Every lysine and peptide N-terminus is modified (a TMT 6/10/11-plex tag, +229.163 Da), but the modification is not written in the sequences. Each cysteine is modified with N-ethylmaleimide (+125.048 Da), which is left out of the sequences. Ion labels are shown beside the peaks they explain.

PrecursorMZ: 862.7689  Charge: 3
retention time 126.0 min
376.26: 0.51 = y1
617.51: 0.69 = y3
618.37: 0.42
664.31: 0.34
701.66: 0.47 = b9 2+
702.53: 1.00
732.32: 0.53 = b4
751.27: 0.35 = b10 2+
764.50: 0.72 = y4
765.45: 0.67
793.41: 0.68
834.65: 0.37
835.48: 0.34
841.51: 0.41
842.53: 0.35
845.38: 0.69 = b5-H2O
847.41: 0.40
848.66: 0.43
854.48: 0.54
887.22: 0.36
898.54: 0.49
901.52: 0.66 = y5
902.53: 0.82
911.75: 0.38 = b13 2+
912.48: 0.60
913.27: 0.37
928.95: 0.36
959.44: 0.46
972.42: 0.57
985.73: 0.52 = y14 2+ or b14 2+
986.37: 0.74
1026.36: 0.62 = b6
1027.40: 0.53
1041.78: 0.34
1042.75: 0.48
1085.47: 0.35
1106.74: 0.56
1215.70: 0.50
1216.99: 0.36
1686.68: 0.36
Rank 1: EEEDMYMNMVLAHFLQK (high, 99%)
Theoretical neutral mass: 2585.2734 Da | Error: +4.4 ppm | Share of listed intensity explained: 30% | Bond coverage: 8 of 16 | From protein: TBC1 domain family member 23 (Tbc1d23, Q8K0F1) | Position in protein: 406-422 | Organism: Mus musculus | Order taken from the database: E1-D4, M5-Y6, M7-M9, L11-A12, L15-Q16

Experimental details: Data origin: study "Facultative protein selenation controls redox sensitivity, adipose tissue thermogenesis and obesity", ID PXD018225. Taxon: Mus musculus. Tissue homogenized with TCEP and iodoacetamide or NEM alkylation, LysC/trypsin digestion, C18 SPE; nanoLC C18 180 min gradient, data-dependent MS/MS on Orbitrap (Fusion/Velos), some experiments with TMT SPS-MS3 quantitation. Protease for the digest: trypsin. Instrument: LTQ Orbitrap Velos; fragmentation: CID. MS2 resolution: low (0.5 m/z tolerance).